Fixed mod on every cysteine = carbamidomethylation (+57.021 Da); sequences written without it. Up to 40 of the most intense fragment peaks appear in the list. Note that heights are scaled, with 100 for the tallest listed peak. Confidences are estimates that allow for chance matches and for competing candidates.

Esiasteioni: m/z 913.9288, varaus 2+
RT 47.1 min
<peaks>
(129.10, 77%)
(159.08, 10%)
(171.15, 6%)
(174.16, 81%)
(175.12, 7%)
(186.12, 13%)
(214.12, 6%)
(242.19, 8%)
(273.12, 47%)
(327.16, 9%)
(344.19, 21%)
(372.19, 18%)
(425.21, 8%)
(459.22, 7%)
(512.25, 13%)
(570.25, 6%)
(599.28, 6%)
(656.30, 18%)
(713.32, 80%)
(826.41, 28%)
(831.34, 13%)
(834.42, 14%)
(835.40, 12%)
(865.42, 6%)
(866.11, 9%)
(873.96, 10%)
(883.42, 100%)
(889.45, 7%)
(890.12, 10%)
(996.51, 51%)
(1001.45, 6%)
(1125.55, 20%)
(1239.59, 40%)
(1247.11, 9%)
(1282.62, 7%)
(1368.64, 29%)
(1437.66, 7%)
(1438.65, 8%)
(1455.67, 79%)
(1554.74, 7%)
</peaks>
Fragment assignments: y1 = 175.12; y3 = 425.21; y4 = 512.25; y5 = 599.28; y6 = 656.30; y7 = 713.32; y8 = 826.41; y9 = 883.42; y10 = 996.51; y11 = 1125.55; y12 = 1239.59; y13 = 1368.64; y14 = 1455.67; y15 = 1554.74; b2 = 159.08; b3 = 273.12; b4 = 372.19; b5 = 459.22; b8 = 831.34; b10 = 1001.45; y9-H2O = 865.42; y14-H2O = 1437.66; y14-NH3 = 1438.65; b6-H2O = 570.25; a4 = 344.19; NV-CO internal = 186.12; NV internal = 214.12
Potential peptides:
1. SANVSENELGLGGSSSYR: 99%
Modified residues: none; Elemental formula: C74H119N23O31; Mass error: -0.6 ppm; Intensity explained: 72%; Backbone bonds with an ion: 15 of 17; Taxon: Candida albicans; Precursor neutral mass: 1825.843 Da

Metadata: The material is from Candida albicans. Biofilm EVs (20 µg protein) lysed in SDS with sonication, TCA precipitated, SP3 bead cleanup, DTT/IAA, Trypsin/Lys-C digestion; nanoLC (PepMap C18) coupled to Q Exactive, data-dependent MS/MS, Mascot search against Swiss-Prot Fungi. The protease here was trypsin. The spectra were recorded on Q Exactive HF.